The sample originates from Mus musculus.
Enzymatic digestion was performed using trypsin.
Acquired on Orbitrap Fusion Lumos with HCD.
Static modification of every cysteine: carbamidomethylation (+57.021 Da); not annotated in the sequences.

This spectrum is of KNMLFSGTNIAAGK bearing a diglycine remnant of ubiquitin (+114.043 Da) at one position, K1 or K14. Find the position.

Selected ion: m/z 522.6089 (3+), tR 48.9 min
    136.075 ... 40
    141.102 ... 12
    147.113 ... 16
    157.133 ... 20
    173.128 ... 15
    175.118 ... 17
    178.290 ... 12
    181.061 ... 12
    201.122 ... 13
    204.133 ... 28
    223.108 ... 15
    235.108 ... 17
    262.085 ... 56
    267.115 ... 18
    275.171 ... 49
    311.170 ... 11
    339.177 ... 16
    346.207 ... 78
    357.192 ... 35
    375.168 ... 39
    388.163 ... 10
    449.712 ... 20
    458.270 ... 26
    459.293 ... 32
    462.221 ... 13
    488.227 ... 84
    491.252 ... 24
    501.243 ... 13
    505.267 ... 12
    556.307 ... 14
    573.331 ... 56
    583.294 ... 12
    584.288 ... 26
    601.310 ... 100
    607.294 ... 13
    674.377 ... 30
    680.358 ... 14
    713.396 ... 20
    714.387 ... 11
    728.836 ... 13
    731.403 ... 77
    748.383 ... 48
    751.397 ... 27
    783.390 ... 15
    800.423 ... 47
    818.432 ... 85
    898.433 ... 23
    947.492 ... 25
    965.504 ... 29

The modification is on K1: K(gg)NMLFSGTNIAAGK. The ions b3+ at 488.227, b4+ at 601.310 and y9+ at 818.432 fit K1 and not K14.

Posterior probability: 99%
Explained peaks: 147.113 (y1+); 204.133 (y2+); 235.108 (int FS); 275.171 (y3+); 339.177 (b2-H2O+); 346.207 (y4+); 357.192 (b2+); 459.293 (y5+); 488.227 (b3+); 556.307 (y6-NH3+); 573.331 (y6+); 583.294 (b4-H2O+); 584.288 (b4-NH3+); 601.310 (b4+); 674.377 (y7+); 713.396 (y8-H2O+); 731.403 (y8+); 748.383 (b5+); 800.423 (y9-H2O+); 818.432 (y9+); 947.492 (y10-H2O+); 965.504 (y10+)